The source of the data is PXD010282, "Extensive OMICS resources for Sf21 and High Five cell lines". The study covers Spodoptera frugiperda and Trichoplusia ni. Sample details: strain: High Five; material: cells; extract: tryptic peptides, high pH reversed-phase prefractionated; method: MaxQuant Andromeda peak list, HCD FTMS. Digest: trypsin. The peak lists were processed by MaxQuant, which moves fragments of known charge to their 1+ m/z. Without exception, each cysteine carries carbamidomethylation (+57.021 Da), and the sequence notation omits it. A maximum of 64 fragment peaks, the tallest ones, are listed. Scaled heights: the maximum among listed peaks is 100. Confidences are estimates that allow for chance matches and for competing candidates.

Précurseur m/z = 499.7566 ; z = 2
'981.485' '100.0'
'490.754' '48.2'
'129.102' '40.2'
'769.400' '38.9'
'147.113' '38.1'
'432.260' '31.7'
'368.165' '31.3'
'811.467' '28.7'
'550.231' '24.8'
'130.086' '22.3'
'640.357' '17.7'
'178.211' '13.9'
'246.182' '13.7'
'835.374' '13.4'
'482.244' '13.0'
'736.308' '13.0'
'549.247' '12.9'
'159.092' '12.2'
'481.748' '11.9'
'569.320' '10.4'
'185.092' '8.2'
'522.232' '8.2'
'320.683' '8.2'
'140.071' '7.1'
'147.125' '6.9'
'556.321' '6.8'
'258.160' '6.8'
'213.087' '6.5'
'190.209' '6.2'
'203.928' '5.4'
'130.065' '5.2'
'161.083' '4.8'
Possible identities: {"QTEAHWVK": "99%"}
Mods: none
Calculated mass: 997.4981 Da
Backbone bonds with an ion: 6 of 7
From protein: U3 small nucleolar RNA-associated protein 4 homolog (LOC113501228, A0A7E5WD50)
Position in protein: 266-273
Taxon: Trichoplusia ni
Fragment assignments: 129.10 is y1-H2O, 130.09 is y1-NH3, 147.11 is y1, 159.09 is Imm-W, 213.09 is b2-NH3, 246.18 is y2, 320.68 is y5++, 368.17 is b6-H2O++, 432.26 is y3, 490.75 is prec-H2O++, 549.25 is b5-H2O, 550.23 is b5-NH3, 569.32 is y4, 640.36 is y5, 736.31 is b6-NH3, 769.40 is y6, 835.37 is b7-NH3